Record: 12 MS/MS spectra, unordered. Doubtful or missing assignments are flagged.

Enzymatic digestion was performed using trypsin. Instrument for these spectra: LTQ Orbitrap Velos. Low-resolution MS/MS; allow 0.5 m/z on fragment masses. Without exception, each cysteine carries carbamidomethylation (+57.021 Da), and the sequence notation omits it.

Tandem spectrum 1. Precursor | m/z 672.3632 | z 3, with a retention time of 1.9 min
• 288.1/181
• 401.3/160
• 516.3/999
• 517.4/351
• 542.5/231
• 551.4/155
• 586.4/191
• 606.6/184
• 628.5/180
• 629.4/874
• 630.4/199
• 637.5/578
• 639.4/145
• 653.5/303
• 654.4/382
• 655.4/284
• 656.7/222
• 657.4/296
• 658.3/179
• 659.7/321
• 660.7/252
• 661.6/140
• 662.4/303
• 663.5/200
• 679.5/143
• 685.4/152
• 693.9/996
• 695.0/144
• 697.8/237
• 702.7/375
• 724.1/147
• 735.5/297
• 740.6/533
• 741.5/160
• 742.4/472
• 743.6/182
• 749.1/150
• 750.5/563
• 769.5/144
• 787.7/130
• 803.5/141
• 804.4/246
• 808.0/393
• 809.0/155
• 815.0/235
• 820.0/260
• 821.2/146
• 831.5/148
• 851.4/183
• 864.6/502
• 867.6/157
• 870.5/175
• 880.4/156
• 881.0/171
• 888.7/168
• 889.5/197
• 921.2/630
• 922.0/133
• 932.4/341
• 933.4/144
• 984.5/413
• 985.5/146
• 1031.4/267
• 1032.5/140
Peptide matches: {"(+26.02)-VLSESDFQVNQLLDILR": 0.80, "another sequence or form": 0.20}
Matched peaks: {"y2": 288.1, "y3": 401.3, "y4": 516.3, "y5": 629.4, "y6": 742.4, "y7": 870.5, "y8": 984.5, "y9²⁺": 542.5, "y10²⁺": 606.6, "b6": 657.4, "b7": 804.4, "b8": 932.4, "b9": 1031.4, "b11²⁺": 637.5, "b12²⁺": 693.9, "b13²⁺": 750.5, "b14²⁺": 808.0, "b15²⁺": 864.6, "b16²⁺": 921.2, "b11-H2O²⁺": 628.5, "y4 iso1": 517.4, "y5 iso1": 630.4, "y6 iso1": 743.6, "b8 iso1": 933.4, "y8 iso1": 985.5, "b9 iso1": 1032.5}

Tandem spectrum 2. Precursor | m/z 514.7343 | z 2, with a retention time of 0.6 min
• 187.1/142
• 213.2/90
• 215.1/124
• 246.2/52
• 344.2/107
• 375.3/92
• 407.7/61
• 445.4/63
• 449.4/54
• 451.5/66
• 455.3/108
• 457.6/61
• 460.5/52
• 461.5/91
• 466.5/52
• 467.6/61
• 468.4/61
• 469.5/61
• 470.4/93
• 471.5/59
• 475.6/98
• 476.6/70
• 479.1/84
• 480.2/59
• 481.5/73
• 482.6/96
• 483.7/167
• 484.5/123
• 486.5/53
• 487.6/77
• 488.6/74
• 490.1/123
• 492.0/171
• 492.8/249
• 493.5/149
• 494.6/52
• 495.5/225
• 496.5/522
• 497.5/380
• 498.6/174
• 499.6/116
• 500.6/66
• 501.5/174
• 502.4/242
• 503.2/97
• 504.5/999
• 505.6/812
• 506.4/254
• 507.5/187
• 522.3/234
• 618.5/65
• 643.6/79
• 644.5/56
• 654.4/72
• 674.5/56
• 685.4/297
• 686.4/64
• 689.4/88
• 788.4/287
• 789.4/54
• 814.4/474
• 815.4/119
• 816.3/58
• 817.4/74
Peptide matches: {"N(+0.98)VEYFEAR": 0.95}
Matched peaks: {"y2": 246.2, "y3": 375.3, "y4": 522.3, "y5": 685.4, "y6": 814.4, "y6²⁺": 407.7, "b2": 215.1, "b3": 344.2, "b5": 654.4, "b4-NH3": 490.1, "a2": 187.1, "y5 iso1": 686.4, "y6 iso1": 815.4}

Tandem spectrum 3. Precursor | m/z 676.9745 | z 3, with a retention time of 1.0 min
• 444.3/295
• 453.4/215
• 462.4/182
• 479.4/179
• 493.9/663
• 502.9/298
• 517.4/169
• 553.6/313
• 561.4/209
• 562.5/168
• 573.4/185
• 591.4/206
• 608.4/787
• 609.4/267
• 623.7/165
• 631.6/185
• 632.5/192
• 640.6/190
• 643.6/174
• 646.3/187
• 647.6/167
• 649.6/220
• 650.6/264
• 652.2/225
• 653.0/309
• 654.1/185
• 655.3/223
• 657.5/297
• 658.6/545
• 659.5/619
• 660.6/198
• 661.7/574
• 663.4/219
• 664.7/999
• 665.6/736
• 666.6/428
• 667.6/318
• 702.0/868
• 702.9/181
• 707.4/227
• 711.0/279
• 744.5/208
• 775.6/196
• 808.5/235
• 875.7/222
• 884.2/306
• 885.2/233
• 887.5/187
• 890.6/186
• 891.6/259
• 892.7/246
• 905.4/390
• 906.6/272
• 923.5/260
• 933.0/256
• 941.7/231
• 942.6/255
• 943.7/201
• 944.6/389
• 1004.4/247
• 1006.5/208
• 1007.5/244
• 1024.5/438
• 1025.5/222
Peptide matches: {"NMQNTMGQVTTSAEQM(+15.99)LK as its M+1 isotope": 0.60, "another sequence or form": 0.40}
Matched peaks: {"y8": 923.5, "y9": 1024.5, "b8": 905.4, "b9": 1004.4, "b9²⁺": 502.9, "b10²⁺": 553.6, "b12²⁺": 647.6, "b17²⁺": 941.7, "y4-H2O": 517.4, "b9-H2O²⁺": 493.9, "b8 iso1": 906.6, "y9 iso1": 1025.5}

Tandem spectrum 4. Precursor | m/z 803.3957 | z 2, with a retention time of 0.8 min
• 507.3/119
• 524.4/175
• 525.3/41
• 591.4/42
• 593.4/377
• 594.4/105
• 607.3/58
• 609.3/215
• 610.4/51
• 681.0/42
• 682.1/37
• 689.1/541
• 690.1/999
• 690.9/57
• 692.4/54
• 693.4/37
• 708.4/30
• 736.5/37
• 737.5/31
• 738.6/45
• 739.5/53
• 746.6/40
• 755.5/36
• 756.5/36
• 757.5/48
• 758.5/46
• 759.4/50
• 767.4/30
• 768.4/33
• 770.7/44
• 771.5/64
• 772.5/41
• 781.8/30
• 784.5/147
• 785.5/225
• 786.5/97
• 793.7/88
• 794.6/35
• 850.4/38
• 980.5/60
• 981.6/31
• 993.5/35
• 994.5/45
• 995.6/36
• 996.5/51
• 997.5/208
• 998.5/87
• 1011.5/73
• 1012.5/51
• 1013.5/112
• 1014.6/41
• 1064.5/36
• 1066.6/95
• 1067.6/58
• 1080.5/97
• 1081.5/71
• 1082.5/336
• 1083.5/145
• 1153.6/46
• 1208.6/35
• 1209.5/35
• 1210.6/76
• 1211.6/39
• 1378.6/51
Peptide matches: {"INPAGAPNYVP(+15.99)GEYK": 0.60, "INPAGAP(+15.99)NYVPGEYK": 0.05, "another sequence or form": 0.35}
Too few site-determining ions to place the modification firmly.
Matched peaks (best match): {"y5": 609.3, "y6": 708.4, "y9": 1082.5, "y10": 1153.6, "y11": 1210.6, "y13": 1378.6, "y13²⁺": 690.1, "b6": 524.4, "b10": 997.5, "y5-H2O": 591.4, "y9-H2O": 1064.5, "b6-NH3": 507.3, "b10-NH3": 980.5, "a7": 593.4, "b6 iso1": 525.3, "y5 iso1": 610.4, "b10-NH3 iso1": 981.6, "b10 iso1": 998.5, "y9 iso1": 1083.5, "y11 iso1": 1211.6}

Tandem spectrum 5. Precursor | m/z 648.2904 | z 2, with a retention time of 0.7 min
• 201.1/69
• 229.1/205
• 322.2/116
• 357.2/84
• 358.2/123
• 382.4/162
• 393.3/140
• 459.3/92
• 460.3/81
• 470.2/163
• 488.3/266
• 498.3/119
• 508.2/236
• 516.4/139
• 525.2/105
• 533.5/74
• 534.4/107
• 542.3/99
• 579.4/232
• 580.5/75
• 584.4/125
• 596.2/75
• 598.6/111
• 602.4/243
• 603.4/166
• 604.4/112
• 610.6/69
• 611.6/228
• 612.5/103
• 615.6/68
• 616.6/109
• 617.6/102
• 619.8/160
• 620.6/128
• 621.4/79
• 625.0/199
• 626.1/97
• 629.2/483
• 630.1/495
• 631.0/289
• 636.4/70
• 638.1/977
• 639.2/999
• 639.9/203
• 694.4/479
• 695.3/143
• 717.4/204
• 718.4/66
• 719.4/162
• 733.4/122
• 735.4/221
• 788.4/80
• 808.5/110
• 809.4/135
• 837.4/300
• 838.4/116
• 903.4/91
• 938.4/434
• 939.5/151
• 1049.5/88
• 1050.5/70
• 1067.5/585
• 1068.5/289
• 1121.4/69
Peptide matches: {"VEETE(+14.02)DADAFR": 0.90}
Matched peaks: {"y2": 322.2, "y3": 393.3, "y4": 508.2, "y5": 579.4, "y6": 694.4, "y7": 837.4, "y8": 938.4, "y9": 1067.5, "y9²⁺": 534.4, "b2": 229.1, "b3": 358.2, "b4": 459.3, "b5": 602.4, "b6": 717.4, "b7": 788.4, "b8": 903.4, "b10": 1121.4, "y9-H2O": 1049.5, "b5-H2O": 584.4, "a2": 201.1, "prec-H2O²⁺": 639.2, "y5 iso1": 580.5, "y6 iso1": 695.3, "b6 iso1": 718.4, "y7 iso1": 838.4, "y8 iso1": 939.5, "y9 iso1": 1068.5}

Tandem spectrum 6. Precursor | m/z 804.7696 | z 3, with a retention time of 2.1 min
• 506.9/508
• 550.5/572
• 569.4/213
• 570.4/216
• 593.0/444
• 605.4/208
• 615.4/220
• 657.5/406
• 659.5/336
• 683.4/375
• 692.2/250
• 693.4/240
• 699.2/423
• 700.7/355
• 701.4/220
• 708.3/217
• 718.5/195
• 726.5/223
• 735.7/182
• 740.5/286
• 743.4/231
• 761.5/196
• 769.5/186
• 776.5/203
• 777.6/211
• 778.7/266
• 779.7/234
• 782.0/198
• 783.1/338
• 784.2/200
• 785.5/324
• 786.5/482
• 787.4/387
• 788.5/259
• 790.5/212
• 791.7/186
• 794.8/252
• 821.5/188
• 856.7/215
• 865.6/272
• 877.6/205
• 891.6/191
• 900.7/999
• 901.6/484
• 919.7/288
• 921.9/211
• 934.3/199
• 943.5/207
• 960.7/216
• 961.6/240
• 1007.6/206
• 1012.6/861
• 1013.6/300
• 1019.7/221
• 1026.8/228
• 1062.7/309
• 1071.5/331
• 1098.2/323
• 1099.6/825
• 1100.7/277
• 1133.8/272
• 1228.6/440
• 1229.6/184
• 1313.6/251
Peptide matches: no reliable match

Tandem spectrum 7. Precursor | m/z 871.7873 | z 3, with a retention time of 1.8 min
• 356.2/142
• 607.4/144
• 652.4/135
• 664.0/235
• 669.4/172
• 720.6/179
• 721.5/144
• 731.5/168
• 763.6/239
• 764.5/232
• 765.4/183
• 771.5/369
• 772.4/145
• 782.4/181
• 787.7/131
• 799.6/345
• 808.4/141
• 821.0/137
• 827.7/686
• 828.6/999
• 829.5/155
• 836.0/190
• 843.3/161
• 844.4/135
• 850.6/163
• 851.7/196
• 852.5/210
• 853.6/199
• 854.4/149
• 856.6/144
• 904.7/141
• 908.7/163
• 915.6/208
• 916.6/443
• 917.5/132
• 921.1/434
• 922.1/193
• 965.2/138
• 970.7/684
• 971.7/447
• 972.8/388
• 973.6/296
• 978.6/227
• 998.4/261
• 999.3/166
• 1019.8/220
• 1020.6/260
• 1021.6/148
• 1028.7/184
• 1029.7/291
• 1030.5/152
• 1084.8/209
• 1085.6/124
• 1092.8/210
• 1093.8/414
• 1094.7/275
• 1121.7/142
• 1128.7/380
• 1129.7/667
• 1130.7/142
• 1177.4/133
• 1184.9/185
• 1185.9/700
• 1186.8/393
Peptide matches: {"NQLAELIEQINASGYGLTLGVH(+15.99)TR": 0.35, "another sequence or form": 0.65}
Matched peaks: {"y7": 799.6, "y14²⁺": 731.5, "y17²⁺": 916.6, "y19²⁺": 1029.7, "y21²⁺": 1129.7, "y22²⁺": 1185.9, "b3": 356.2, "b7": 782.4, "b6-NH3": 652.4, "b6 or b12²⁺": 669.4, "b16²⁺ or y16²⁺": 851.7}

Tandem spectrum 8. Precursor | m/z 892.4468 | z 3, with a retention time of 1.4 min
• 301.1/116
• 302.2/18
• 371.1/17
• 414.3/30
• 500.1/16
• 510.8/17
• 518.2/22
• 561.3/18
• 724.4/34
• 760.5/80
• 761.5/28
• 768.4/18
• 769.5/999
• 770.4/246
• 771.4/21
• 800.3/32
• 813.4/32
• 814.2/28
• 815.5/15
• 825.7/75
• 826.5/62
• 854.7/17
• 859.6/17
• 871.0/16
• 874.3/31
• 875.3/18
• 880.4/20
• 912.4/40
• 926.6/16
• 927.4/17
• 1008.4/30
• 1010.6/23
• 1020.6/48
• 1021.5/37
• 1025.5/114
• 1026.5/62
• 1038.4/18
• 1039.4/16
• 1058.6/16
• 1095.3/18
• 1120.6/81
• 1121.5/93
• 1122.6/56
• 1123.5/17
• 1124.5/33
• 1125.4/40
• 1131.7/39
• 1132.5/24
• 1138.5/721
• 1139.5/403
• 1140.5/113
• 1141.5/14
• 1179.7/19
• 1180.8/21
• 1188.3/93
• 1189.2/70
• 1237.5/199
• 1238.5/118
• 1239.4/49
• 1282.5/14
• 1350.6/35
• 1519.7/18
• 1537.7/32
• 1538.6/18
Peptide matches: none found

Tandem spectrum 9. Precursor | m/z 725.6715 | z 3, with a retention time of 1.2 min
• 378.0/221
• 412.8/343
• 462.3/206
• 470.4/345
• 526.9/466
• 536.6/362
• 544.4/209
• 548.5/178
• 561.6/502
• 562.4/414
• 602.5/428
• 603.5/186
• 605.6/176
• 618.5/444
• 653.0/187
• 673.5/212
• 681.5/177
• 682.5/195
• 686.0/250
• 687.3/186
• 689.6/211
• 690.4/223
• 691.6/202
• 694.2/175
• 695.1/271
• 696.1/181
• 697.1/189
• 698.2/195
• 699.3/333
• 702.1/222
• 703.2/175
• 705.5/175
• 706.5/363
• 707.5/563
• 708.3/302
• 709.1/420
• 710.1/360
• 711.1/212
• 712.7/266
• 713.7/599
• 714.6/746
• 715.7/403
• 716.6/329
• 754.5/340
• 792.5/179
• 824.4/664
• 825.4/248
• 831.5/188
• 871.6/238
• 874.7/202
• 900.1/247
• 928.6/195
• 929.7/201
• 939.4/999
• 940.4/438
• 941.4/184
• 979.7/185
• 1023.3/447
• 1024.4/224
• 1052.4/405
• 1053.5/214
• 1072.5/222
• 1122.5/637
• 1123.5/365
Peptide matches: {"LQ(+0.98)GNFYNDAVIDPYM(+15.99)LER": 0.30, "LQGN(+0.98)FYNDAVIDPYM(+15.99)LER": 0.25, "LQGN(+0.98)FYNDAVIDP(+15.99)YMLER": 0.15, "another sequence or form": 0.30}
Too few site-determining ions to place the modification firmly.
Matched peaks (best match): {"y6": 824.4, "y6²⁺": 412.8, "y7": 939.4, "y7²⁺": 470.4, "y8": 1052.4, "y8²⁺": 526.9, "y6 iso1": 825.4, "y7 iso1": 940.4, "y8 iso1": 1053.5}

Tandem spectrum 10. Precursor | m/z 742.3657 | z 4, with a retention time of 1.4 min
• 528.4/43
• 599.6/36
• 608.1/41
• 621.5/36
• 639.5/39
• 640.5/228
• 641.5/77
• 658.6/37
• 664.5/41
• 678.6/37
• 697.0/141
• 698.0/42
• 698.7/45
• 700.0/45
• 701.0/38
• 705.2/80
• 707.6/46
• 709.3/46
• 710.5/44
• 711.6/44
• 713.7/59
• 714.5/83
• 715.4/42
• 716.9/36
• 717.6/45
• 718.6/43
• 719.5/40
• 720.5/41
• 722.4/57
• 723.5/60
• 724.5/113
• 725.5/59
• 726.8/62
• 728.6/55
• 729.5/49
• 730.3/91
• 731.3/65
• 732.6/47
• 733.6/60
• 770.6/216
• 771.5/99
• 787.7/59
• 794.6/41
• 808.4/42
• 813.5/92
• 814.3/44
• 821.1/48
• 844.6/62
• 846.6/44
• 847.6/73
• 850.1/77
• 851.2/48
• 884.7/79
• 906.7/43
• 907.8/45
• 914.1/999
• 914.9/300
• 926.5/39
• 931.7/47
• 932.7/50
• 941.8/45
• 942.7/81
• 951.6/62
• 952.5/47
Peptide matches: {"LLSDVQGEKIDEVFIGSCMTNIGHFR as its M+1 isotope": 0.90}
Matched peaks: {"y11²⁺": 640.5, "y12²⁺": 697.0, "y13²⁺": 770.6, "y21³⁺": 813.5, "y24³⁺": 914.1}

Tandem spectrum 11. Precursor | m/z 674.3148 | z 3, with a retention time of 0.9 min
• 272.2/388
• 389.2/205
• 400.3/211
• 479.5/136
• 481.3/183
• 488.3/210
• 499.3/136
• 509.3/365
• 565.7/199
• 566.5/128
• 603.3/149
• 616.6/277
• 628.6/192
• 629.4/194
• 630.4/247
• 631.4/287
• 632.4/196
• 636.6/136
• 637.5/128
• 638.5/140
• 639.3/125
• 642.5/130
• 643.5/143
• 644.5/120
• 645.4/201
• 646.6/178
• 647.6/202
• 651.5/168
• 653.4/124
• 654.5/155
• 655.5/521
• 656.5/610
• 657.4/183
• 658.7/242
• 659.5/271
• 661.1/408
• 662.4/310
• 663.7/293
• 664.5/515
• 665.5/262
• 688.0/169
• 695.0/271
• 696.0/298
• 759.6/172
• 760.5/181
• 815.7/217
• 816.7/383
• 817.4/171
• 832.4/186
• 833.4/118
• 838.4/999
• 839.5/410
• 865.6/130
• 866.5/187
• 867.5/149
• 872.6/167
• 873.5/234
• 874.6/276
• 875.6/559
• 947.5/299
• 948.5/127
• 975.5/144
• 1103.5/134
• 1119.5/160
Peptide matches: {"CDILEP(+15.99)GTLQGYDRDPR": 0.65, "another sequence or form": 0.35}
Matched peaks: {"y2": 272.2, "y9": 1119.5, "y12²⁺": 696.0, "y13²⁺": 760.5, "y14²⁺": 816.7, "y15²⁺": 873.5, "b3": 389.2, "b5": 631.4, "b15²⁺": 875.6}

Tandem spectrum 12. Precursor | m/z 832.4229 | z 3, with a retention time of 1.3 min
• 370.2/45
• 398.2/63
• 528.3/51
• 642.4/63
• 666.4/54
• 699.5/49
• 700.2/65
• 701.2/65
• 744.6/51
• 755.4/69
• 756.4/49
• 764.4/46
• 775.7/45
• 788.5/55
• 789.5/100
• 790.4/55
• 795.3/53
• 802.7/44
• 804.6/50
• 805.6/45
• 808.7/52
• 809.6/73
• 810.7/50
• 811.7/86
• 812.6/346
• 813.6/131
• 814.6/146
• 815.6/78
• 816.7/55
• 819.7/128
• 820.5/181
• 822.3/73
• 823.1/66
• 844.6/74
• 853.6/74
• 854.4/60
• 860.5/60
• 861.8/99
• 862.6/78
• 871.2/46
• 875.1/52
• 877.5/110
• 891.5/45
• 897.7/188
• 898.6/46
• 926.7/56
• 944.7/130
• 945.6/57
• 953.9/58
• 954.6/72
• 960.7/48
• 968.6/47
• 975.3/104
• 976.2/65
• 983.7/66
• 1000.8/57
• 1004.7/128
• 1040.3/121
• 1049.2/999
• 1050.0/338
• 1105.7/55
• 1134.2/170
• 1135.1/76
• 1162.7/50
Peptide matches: {"QVGMATLAVPIHSAEEAFNPNAVK as its M+1 isotope": 0.55, "Q(+0.98)VGMATLAVPIHSAEEAFNPNAVK": 0.30, "another sequence or form": 0.15}
Matched peaks (best match): {"y5": 528.3, "y6": 642.4, "y7": 789.5, "y8": 860.5, "y15²⁺": 812.6, "y16²⁺": 861.8, "y17²⁺": 897.7, "y19²⁺": 1004.7, "y20²⁺": 1040.3, "y21²⁺": 1105.7, "y22²⁺": 1134.2, "b7": 701.2, "b10": 968.6, "b19-H2O²⁺": 975.3, "y7 iso1": 790.4}